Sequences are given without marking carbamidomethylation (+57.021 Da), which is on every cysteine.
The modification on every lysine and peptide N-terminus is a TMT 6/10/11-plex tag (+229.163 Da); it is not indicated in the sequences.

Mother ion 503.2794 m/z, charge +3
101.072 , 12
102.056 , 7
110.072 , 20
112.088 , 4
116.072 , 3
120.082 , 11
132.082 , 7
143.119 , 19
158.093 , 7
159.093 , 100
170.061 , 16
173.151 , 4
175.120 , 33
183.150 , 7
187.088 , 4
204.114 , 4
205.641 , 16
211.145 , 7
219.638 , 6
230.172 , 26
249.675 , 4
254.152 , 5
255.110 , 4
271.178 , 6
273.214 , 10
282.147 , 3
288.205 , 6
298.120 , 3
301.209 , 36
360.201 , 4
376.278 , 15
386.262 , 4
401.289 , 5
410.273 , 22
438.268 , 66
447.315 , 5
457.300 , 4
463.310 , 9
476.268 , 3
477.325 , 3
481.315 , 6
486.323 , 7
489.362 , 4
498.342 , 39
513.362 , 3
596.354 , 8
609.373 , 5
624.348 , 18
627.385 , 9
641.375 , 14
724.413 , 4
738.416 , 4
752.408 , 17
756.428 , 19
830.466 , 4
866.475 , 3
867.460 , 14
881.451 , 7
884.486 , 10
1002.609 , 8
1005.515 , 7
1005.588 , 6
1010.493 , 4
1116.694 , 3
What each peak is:
  101.07 Imm-Q
  102.06 Imm-E
  110.07 Imm-H
  112.09 Imm-R-NH3
  158.09 y1-NH3
  159.09 Imm-W
  175.12 y1
  183.15 int. PL-CO
  211.15 int. PL
  219.64 b2(2+)
  230.17 intact tag
  249.68 y4(2+)
  271.18 y2-NH3
  273.21 a1
  288.21 y2
  301.21 b1
  401.29 y3
  410.27 a2
  438.27 b2
  481.32 y4-NH3
  498.34 y4
  596.35 a3
  609.37 y5-H2O
  624.35 b3
  627.39 y5
  724.41 a4
  738.42 y6-H2O
  752.41 b4
  756.43 y6
  866.48 y7-H2O
  867.46 y7-NH3
  881.45 b5
  884.49 y7
  1010.49 b6
Top candidate: AHWQEEPLLR 99%
Formula: C66[13C]4H107N18[15N]O18 | Calculated mass: 1506.8146 Da | Precursor mass error: +1.2 ppm | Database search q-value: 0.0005 | Protein match: Pyruvate dehydrogenase E1 component subunit alpha (bkdA1, Q0JZ09) | Measured neutral mass: 1506.816 Da

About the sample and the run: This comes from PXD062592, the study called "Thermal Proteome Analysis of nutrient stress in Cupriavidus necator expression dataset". The sample is from Cupriavidus necator H16. Sample details: strain: H16; material: cells. Protein cleavage by trypsin. Measurements were performed with Q Exactive as the instrument. Processing: isotope clusters collapsed and converted to charge 1; other peaks left as measured.